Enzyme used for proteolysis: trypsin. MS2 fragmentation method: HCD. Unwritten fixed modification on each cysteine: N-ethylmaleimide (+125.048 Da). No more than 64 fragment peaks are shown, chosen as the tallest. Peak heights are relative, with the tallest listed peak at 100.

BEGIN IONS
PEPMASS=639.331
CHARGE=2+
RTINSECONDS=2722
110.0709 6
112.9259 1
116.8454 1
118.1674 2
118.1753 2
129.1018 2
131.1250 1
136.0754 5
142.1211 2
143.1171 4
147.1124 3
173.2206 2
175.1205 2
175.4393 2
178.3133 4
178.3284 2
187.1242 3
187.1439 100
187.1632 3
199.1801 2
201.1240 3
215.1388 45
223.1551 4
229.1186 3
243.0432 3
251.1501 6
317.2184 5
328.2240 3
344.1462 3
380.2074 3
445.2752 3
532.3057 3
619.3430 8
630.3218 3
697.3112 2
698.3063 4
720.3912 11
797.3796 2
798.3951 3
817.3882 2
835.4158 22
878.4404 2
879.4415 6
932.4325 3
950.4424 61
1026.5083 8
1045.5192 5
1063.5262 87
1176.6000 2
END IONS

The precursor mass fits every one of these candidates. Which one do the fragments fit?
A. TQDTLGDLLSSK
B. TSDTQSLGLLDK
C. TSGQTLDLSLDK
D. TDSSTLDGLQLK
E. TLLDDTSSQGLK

Option E. Compare the matched b and y ions: 2 for A, 2 for B, 2 for C, 2 for D and 12 for E.

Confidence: high
Interpreted peaks:
mz,ion
187.1439,a2
1063.5262,y10
950.4424,y9
215.1388,b2
835.4158,y8
720.3912,y7
619.3430,y6
317.2184,y3
1045.5192,y10-H2O
532.3057,y5
147.1124,y1
445.2752,y4
201.1240,int. LD-CO
932.4325,y9-H2O
229.1186,int. LD
630.3218,parent-H2O^2
328.2240,b3
344.1462,int. LDD
1176.6000,y11
129.1018,y1-H2O